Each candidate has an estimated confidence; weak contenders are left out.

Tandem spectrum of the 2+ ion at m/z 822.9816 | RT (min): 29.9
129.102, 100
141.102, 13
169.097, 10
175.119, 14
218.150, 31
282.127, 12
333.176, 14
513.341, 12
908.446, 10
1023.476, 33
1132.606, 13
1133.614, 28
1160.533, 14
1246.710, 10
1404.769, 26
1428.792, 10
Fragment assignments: 129.102 [y(1)-H2O]; 218.150 [y(2)]; 333.176 [y(3)]; 513.341 [b(5)]; 1132.606 [y(11)]
Possible peptides:
* KLSAIAESATLKVDAK: tentative, 60%
* something else: tentative, 40%
Precursor neutral mass: 1643.949 Da

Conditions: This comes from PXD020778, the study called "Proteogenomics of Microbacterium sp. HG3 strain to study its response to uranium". The sample is from Microbacterium sp. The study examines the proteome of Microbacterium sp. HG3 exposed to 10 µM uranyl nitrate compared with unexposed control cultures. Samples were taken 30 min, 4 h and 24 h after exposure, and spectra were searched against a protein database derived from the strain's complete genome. Sample conditions: strain: HG3. Proteins were subjected to digestion with trypsin. Acquisition instrument: Q Exactive HF.